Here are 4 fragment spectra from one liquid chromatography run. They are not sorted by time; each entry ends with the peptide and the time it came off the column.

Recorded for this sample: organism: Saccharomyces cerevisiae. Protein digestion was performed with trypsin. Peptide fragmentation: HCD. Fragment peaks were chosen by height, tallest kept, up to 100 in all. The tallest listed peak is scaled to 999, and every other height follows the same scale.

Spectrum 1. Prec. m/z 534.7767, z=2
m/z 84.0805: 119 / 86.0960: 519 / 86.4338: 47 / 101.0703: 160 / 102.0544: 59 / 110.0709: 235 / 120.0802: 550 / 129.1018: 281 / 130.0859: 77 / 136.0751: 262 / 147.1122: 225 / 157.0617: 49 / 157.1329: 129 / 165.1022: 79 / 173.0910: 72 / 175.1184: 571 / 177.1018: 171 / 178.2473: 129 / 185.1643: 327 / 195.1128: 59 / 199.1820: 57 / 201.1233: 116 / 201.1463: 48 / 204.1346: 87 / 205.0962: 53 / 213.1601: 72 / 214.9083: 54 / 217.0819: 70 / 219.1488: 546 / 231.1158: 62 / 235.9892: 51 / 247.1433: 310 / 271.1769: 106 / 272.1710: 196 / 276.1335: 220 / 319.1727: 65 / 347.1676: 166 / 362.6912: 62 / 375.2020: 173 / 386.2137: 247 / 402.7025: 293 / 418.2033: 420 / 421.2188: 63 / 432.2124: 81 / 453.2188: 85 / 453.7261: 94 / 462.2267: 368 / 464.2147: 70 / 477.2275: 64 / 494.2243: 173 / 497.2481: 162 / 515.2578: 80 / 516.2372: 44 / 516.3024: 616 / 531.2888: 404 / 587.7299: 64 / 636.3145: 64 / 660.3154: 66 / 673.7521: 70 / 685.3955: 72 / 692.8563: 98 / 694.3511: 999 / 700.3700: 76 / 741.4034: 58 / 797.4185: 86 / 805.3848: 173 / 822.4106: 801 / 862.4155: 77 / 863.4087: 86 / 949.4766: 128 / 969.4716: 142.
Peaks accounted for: y6 = 694.3511 | y7 = 822.4106 | y1 = 175.1184 | immonium F = 120.0802 | a2 = 219.1488 | immonium L/I = 86.0960 | y4 = 418.2033 | y5 = 531.2888 | b2 = 247.1433 | y7-H2O++ = 402.7025 | immonium Y = 136.0751 | internal-FQ = 276.1335 | b3 = 375.2020 | y7-NH3 = 805.3848 | y3 = 347.1676 | immonium Q = 101.0703 | y8 = 969.4716
Match: VFQYIAGDR (0.99)
RT (min): 73.0

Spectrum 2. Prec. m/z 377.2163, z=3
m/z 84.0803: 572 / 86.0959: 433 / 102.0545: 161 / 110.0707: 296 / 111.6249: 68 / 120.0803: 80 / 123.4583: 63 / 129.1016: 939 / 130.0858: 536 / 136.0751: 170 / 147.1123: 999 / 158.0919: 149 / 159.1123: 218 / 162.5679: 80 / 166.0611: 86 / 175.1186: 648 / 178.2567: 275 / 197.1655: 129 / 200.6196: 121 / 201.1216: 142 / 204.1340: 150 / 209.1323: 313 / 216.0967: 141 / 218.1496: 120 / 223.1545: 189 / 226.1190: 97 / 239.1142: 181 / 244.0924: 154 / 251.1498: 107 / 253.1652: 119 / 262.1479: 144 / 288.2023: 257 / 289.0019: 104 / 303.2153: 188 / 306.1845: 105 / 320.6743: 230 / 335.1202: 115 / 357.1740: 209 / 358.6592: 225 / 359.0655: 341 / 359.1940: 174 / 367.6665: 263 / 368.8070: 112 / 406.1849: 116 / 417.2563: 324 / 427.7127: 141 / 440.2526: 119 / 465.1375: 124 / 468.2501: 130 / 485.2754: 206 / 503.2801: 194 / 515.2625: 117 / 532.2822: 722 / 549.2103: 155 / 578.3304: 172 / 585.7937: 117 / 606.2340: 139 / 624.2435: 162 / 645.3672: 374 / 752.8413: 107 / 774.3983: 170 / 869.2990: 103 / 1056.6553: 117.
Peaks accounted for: y4 = 532.2822 | y1 = 175.1186 | immonium K-NH3 = 84.0803 | immonium L/I = 86.0959 | y5 = 645.3672 | y3 = 417.2563 | y3++ = 209.1323 | internal-LNE = 357.1740 | b4 = 485.2754 | y2 = 303.2153 | y6 = 774.3983 | immonium E = 102.0545 | y1-NH3 = 158.0919 | b4-NH3 = 468.2501 | y3-NH3++ = 200.6196 | y4-NH3 = 515.2625
Match: KLNEIDNKR (0.99)
RT (min): 38.2

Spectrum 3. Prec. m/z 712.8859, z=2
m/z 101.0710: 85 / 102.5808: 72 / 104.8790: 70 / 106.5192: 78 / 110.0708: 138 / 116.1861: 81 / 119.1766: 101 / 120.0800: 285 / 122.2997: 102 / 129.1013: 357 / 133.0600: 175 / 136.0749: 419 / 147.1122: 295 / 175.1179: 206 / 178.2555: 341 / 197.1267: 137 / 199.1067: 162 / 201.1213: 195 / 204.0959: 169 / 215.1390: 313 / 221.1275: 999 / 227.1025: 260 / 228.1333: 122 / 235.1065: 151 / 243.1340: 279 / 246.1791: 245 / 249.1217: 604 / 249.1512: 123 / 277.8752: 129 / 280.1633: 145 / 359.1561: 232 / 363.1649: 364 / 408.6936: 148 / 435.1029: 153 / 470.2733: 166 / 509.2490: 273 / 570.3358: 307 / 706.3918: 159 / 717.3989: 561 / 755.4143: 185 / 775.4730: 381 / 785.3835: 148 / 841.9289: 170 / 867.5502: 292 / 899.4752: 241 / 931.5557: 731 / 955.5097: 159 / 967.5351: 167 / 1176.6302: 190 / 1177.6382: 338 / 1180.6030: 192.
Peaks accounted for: a2 = 221.1275 | y9 = 931.5557 | b2 = 249.1217 | y7 = 775.4730 | b3 = 363.1649 | y1-H2O = 129.1013 | y1 = 147.1122 | immonium F = 120.0800 | y2 = 246.1791 | y11 = 1176.6302
Match: TFNMGVGM[Oxidation]VLIVK (0.99)
RT (min): 96.1

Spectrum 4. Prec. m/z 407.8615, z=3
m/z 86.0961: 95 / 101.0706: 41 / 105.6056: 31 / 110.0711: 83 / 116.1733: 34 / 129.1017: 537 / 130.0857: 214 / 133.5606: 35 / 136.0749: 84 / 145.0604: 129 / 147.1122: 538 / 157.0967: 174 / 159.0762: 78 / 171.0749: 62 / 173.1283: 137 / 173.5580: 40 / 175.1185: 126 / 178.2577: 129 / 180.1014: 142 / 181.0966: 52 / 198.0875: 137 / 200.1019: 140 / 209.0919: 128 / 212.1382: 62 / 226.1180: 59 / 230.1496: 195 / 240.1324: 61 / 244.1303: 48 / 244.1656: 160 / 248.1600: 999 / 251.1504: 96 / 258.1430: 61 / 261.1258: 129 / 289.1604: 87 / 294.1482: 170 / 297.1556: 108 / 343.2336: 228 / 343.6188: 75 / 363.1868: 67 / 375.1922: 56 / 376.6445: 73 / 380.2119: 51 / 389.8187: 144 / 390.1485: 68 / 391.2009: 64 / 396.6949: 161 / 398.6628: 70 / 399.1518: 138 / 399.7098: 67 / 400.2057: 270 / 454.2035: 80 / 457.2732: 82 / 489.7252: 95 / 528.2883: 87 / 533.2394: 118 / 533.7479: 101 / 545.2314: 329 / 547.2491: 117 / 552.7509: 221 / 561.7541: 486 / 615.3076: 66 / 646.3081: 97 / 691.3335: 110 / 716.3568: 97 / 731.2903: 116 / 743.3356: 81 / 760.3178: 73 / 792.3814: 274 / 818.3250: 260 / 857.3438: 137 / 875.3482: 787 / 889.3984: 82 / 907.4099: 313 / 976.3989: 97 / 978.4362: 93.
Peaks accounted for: y2 = 248.1600 | y1 = 147.1122 | a2 = 129.1017 | y11++ = 561.7541 | y8 = 907.4099 | y7 = 792.3814 | y11-H2O++ = 552.7509 | y1-NH3 = 130.0857 | y2-H2O = 230.1496 | b2 = 157.0967 | y7++ = 396.6949 | internal-GS = 145.0604 | y10++ = 533.2394 | y6 = 691.3335 | b4-H2O = 297.1556 | y9++ = 489.7252 | y9 = 978.4362 | y8-H2O = 889.3984 | y8++ = 454.2035 | internal-SA = 159.0762 | y3 = 363.1868 | b3-H2O = 226.1180 | b3 = 244.1303
Match: VGSADTGRDDTK (0.99)
RT (min): 29.7